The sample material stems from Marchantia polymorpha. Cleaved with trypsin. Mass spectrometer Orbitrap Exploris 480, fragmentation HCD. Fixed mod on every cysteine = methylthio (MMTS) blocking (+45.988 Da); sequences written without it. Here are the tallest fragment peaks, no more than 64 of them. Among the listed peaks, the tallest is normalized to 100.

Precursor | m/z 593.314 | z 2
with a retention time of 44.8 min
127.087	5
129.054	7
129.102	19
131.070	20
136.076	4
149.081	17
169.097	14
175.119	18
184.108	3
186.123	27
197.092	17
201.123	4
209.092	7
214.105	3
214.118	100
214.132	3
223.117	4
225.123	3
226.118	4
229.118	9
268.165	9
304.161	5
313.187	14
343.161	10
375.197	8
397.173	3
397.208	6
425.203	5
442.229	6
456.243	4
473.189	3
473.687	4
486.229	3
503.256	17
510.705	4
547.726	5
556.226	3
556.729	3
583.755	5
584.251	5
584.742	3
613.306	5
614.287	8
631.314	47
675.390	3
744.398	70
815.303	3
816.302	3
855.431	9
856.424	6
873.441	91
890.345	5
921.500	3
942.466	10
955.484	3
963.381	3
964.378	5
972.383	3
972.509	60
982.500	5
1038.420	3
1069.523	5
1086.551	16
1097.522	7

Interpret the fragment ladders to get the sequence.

The neutral mass calculated from the precursor m/z 593.314 and charge 2+ is 1184.613 Da.

From a start of water plus a proton (19.018), the y ions read from the C-terminal end:
y1 175.119: +156.101 = R
y2 304.161: +129.042 = E
y3 375.197: +71.036 = A
y4 503.256: +128.059 = Q
y5 631.314: +128.058 = Q
y6 744.398: +113.084 = L/I
y7 873.441: +129.043 = E
y8 972.509: +99.068 = V
y9 1086.551: +114.042 = N
Whole peptide (MH+) minus the last y ion: 99.07 = V

The b-ion series, read from the N-terminus, with a start of 1.007 (one proton):
b2 214.118: +213.111 = a gap that may be G + R, or N + V (this step gives no order)
b3 313.187: +99.069 = V
b4 442.229: +129.042 = E

Match = VNVEIQQAER, mass (calc.) = 1184.615 Da. Note that the steps do not separate L from I.

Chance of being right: 99%
What each peak is: y(1) 175.12, a(2) 186.12, b(2)-NH3 197.09, int VE-CO 201.12, b(2) 214.12, int VE 229.12, y(2) 304.16, b(3) 313.19, int NVE 343.16, y(3) 375.20, b(4)-NH3 425.20, b(4) 442.23, int NVEI 456.24, y(4)-NH3 486.23, y(4) 503.26, y(5)-H2O 613.31, y(5)-NH3 614.29, y(5) 631.31, y(6) 744.40, y(7)-H2O 855.43, y(7) 873.44, y(8)-NH3 955.48, y(8) 972.51, y(9)-NH3 1069.52, y(9) 1086.55